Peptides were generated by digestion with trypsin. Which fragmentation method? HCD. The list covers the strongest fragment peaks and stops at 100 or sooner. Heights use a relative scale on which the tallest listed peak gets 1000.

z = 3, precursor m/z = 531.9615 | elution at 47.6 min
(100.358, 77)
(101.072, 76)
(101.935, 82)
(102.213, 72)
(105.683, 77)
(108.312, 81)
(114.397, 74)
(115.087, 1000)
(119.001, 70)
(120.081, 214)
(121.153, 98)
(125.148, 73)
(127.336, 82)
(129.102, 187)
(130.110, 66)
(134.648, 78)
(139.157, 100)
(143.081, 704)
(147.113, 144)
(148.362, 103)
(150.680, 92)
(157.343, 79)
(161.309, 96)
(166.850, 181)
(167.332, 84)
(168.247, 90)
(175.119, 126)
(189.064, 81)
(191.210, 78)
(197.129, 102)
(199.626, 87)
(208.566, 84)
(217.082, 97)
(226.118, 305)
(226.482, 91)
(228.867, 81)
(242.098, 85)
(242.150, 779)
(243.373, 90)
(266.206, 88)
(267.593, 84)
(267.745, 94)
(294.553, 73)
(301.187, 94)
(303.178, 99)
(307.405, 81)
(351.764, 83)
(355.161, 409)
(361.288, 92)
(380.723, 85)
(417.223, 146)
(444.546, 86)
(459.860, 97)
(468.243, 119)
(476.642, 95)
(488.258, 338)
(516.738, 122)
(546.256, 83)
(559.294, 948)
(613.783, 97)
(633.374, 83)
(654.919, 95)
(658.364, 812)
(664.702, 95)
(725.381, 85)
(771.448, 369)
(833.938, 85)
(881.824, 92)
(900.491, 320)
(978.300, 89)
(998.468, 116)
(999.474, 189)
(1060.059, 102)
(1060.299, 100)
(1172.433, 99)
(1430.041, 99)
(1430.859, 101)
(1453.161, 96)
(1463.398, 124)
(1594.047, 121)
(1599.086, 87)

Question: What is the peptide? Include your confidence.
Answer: (carb)-VVVGAPQEIVAANQR - firm, 99%

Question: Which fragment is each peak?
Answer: immonium Q 101.072, a1+ 115.087, b1+ 143.081, y1+ 175.119, PQ internal 226.118, b2+ 242.150, y2+ 303.178, PQE internal 355.161, y3+ 417.223, PQEI internal 468.243, y4+ 488.258, y5+ 559.294, y6+ 658.364, y7+ 771.448, y8+ 900.491

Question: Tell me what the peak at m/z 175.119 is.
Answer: The signal at m/z 175.119 corresponds to y1+, namely the last residue (R), charge 1+.